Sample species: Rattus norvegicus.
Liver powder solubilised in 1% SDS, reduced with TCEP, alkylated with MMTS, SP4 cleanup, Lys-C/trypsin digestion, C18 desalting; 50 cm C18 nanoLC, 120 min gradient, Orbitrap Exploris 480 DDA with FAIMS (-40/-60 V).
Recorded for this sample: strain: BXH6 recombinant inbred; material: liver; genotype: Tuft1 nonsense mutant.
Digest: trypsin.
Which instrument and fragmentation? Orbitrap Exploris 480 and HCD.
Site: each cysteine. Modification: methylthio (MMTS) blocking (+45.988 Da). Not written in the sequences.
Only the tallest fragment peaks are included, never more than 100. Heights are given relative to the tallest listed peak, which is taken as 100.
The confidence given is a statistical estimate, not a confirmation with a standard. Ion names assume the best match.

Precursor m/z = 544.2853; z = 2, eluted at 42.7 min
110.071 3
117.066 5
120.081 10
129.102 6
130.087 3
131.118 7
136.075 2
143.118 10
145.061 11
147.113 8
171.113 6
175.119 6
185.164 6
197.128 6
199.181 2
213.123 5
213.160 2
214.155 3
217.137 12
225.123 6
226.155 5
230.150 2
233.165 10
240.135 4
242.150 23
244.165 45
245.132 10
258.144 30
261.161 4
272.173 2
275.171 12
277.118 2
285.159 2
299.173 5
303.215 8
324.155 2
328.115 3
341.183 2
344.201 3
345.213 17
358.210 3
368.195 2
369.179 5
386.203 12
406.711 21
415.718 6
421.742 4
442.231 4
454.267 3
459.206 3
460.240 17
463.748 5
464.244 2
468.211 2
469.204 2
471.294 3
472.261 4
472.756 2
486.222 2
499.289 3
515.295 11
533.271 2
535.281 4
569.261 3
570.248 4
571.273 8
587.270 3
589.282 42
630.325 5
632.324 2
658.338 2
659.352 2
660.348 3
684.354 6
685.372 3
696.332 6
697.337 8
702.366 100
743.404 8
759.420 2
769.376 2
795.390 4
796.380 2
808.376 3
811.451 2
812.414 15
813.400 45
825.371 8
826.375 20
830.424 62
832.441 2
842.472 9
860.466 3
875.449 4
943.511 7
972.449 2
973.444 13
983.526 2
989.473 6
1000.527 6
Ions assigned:
m/z 147.113: y1
m/z 244.165: y2
m/z 345.213: y3
m/z 460.240: y4
m/z 589.282: y5
m/z 702.366: y6
m/z 830.424: y7
m/z 415.718: y7++
m/z 943.511: y8
m/z 472.261: y8++
m/z 1000.527: y9
m/z 145.061: b2
m/z 258.144: b3
m/z 386.203: b4
m/z 499.289: b5
m/z 129.102: y1-H2O
m/z 130.087: y1-NH3
m/z 226.155: y2-H2O
m/z 442.231: y4-H2O
m/z 571.273: y5-H2O
m/z 684.354: y6-H2O
m/z 812.414: y7-H2O
m/z 813.400: y7-NH3
m/z 406.711: y7-H2O++
m/z 463.748: y8-NH3++
m/z 240.135: b3-H2O
m/z 368.195: b4-H2O
m/z 369.179: b4-NH3
m/z 117.066: a2
m/z 230.150: a3
m/z 358.210: a4
m/z 471.294: a5
m/z 535.281: prec-H2O++
m/z 143.118: internal GL-CO
m/z 171.113: internal GL
m/z 214.155: internal LQ-CO
m/z 242.150: internal LQ
m/z 299.173: internal GLQ
m/z 459.206: internal LEDT
m/z 486.222: internal QLED
Possible sequences:
* SGLQLEDTPK, 99%
Chemical formula: C46H78N12O18; Error: +0.3 ppm; Matched intensity: 66%; Bonds covered: 9 of 9; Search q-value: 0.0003; Protein match: 5-oxoprolinase (Oplah, P97608); Position in protein: 642-651; Organism: Rattus norvegicus; Stretches of unproven order: none